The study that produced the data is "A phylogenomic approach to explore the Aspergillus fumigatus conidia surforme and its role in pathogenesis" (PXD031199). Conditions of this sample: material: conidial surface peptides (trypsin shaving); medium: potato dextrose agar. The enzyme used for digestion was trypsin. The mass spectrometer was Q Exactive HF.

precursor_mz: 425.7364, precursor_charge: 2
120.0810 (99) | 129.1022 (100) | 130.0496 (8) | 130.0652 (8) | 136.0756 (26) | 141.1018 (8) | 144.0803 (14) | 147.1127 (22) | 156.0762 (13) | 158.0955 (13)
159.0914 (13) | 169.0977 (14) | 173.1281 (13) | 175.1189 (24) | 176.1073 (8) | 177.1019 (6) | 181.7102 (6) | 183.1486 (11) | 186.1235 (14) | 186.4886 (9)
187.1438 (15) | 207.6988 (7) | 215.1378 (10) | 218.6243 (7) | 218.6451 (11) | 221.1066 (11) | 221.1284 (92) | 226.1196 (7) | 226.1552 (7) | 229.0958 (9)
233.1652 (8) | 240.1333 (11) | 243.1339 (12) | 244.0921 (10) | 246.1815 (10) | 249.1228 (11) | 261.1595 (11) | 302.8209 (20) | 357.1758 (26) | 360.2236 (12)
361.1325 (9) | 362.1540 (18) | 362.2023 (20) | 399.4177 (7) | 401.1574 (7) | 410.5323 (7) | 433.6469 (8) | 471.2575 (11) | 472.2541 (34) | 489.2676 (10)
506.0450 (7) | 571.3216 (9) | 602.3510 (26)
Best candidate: TFLENVK
How sure: strong, 85%
Calculated mass: 849.4596 Da
Neutral mass: 849.458 Da
Specificity: one end was not made by the enzyme
Order not shown by the fragments: T1-F2
Peak labels: 129.1022 -> y1-H2O; 120.0810 -> immonium F; 221.1284 -> a2; 357.1758 -> internal LEN; 602.3510 -> y5; 147.1127 -> y1; 360.2236 -> y3; 249.1228 -> b2; 471.2575 -> y4-H2O; 489.2676 -> y4; 246.1815 -> y2